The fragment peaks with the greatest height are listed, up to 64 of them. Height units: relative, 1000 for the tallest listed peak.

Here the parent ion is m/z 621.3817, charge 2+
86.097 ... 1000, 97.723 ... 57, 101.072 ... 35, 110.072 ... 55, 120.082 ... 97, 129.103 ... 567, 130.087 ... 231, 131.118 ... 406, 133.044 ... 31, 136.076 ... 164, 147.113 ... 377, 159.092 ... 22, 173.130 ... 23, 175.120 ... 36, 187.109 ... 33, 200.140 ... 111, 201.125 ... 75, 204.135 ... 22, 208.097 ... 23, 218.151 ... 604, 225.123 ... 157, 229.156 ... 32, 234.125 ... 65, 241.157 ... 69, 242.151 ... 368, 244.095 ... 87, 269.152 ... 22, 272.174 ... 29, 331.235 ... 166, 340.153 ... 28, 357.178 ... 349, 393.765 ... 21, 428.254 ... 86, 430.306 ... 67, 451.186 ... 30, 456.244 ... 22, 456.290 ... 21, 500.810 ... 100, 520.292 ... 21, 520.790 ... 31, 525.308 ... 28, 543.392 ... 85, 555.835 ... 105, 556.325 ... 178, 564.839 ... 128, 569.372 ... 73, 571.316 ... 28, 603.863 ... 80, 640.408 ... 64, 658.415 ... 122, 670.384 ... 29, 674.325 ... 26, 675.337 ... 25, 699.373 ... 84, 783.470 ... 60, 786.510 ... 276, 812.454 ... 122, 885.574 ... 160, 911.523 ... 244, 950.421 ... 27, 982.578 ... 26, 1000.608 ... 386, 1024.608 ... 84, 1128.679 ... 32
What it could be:
* LQDVKDIVIAK | 0.99
Molecular formula: C56H100N14O17 | Error: +7.9 ppm | Backbone bonds with an ion: 10 of 10 | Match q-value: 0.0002 | Protein: Protein disulfide-isomerase (NEMVEDRAFT_v1g218982, A7SXD7) | Position in protein: 408-418 | Organism: Nematostella vectensis | Measured neutral mass: 1240.749 Da | Stretches of unproven order: none
Ions assigned:
y(1): 147.113
y(2): 218.151
y(3): 331.235
y(4): 430.306
y(5): 543.392
y(6): 658.415
y(7): 786.510
y(8): 885.574
y(9): 1000.608
y(9)^2+: 500.810
y(10)^2+: 564.839
b(2): 242.151
b(3): 357.178
b(4): 456.244
b(6): 699.373
b(7): 812.454
b(8): 911.523
b(9): 1024.608
y(1)-H2O: 129.103
y(1)-NH3: 130.087
y(2)-H2O: 200.140
y(2)-NH3: 201.125
y(6)-H2O: 640.408
y(10)-H2O^2+: 555.835
y(10)-NH3^2+: 556.325
b(2)-NH3: 225.123
b(3)-NH3: 340.153
a(4): 428.254
internal-QD: 244.095
imm. L/I: 86.097
imm. Q: 101.072

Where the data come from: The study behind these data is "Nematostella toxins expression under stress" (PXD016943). Origin (species): Nematostella vectensis. Sample details: material: whole polyps (3 females pooled); strain: North Carolina population; treatment: control (20 °C, normal conditions). Enzyme used for proteolysis: trypsin. MS2 spectra: HCD, acquired on Q Exactive.